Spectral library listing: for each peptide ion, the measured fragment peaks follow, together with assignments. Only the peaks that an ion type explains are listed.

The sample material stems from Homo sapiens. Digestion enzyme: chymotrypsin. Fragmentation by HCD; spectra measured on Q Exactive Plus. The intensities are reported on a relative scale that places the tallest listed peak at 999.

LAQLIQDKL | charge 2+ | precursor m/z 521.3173
101.071 823 immonium Q
132.102 216 y1
157.133 999 a2
185.128 688 b2
199.180 156 internal-LI-CO
200.103 265 internal-AQ
214.154 160 internal-QL-CO
227.175 115 internal-LI
242.149 371 internal-QL
244.092 178 internal-QD
244.129 266 internal-DK
260.196 306 y2
313.186 814 b3
355.232 156 internal-QLI
357.176 141 internal-IQD
372.187 206 internal-QDK
375.224 382 y3
420.251 399 y7-H2O++
426.270 224 b4
485.271 306 y4-H2O
486.255 291 y4-NH3
503.282 459 y4
616.366 687 y5
729.450 533 y6
839.501 117 y7-H2O
840.484 415 y7-NH3
857.507 327 y7
928.544 433 y8
Estimated confidence: 99%

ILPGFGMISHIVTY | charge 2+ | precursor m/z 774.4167
110.071 155 immonium H
120.081 360 immonium F
136.076 199 immonium Y
182.081 410 y1
199.180 918 a2
227.175 346 b2
283.128 994 y2
302.149 999 internal-PGF
338.181 160 internal-ISH
359.171 103 internal-PGFG
437.250 114 internal-SHIV
490.211 184 internal-PGFGM
603.293 180 internal-PGFGMI
632.339 96 y5
661.333 320 y12++
719.372 135 y6
1020.521 153 y9
1224.604 170 y11
1321.662 424 y12
Estimated confidence: 99%

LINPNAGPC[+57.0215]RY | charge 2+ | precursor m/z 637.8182
133.043 90 immonium C(cam)
136.075 103 immonium Y
182.081 108 y1
199.180 768 a2
200.140 44 internal-IN-CO
212.103 142 internal-NP
227.175 474 b2
228.134 119 internal-IN
283.141 44 internal-PNA
341.219 167 b3
397.183 48 internal-NPNA
459.199 88 y8-NH3++
467.712 324 y8++
516.222 92 y9-NH3++
524.732 124 y9++
595.266 114 y4
623.348 43 b6
652.286 417 y5
723.323 281 y6
837.363 127 y7
917.397 46 y8-NH3
934.419 999 y8
1048.458 502 y9
Estimated confidence: 99%